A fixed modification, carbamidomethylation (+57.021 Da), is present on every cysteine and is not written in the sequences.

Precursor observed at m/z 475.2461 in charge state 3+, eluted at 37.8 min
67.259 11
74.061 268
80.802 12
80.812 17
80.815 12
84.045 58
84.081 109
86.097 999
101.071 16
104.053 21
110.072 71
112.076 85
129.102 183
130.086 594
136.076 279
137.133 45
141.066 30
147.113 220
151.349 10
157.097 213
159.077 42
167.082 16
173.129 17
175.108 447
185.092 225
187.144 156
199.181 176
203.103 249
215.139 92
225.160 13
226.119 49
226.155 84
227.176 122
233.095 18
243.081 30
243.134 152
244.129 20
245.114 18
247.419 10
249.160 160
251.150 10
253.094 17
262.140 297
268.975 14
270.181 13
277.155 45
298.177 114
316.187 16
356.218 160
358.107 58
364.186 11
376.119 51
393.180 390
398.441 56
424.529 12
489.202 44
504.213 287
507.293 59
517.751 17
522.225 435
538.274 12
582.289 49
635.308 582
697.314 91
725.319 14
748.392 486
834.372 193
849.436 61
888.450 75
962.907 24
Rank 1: IYISLHDGSQYK
Confidence: confident
Modifications: none; Theoretical neutral mass: 1422.7143 Da; Precursor error: +1.5 ppm; Share of listed intensity explained: 37%; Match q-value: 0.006; Protein match: Trypsin (FUT82_10710, A0A0B7GW20); Observed mass: 1422.716 Da
Fragment annotation: 74.061 (y1++); 84.045 (Imm-Q-NH3); 84.081 (Imm-K-NH3); 86.097 (Imm-L/I); 101.071 (Imm-Q); 110.072 (Imm-H); 129.102 (y1-H2O); 130.086 (y1-NH3); 136.076 (Imm-Y); 147.113 (y1); 249.160 (a2); 277.155 (b2); 364.186 (int YIS); 517.751 (y9++); 582.289 (y5); 697.314 (y6); 834.372 (y7)
Probably mixed in: TTLIEMDK (2+), giving 203.103 (b2); 262.140 (y2); 316.187 (b3); 393.180 (y3); 522.225 (y4); 635.308 (y5); 748.392 (y6); 849.436 (y7)

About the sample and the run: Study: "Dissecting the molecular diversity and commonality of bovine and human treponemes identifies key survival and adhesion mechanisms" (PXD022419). Sample conditions: organism: Treponema phagedenis; material: cell pellet. Proteolytic enzyme: trypsin. Instrument of acquisition: Q Exactive.